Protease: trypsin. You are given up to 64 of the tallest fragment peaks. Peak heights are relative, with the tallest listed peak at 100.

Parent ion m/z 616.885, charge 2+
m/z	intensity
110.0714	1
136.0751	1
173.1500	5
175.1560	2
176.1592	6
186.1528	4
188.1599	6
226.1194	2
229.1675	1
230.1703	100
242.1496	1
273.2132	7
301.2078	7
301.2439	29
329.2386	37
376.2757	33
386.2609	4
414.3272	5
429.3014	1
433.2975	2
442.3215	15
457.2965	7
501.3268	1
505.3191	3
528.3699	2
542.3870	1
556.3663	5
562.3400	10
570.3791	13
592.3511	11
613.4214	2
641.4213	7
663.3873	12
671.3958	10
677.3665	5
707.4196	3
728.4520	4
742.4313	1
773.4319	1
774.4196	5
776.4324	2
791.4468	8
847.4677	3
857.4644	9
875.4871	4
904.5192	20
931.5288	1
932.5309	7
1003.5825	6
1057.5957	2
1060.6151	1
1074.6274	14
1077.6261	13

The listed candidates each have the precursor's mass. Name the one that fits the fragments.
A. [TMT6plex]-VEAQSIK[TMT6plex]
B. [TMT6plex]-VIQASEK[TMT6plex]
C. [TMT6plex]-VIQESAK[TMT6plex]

B.

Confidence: almost certain
What each peak is: {"tag ion": 230.1703, "internal-IQ": 242.1496, "a1+": 301.2439, "b1+": 329.2386, "y1+": 376.2757, "a2+": 414.3272, "b2+": 442.3215, "y2+": 505.3191, "a3+": 542.3870, "b3+": 570.3791, "y3+": 592.3511, "a4+": 613.4214, "b4+": 641.4213, "y4+": 663.3873, "b5+": 728.4520, "y5-H2O+": 773.4319, "y5-NH3+": 774.4196, "y5+": 791.4468}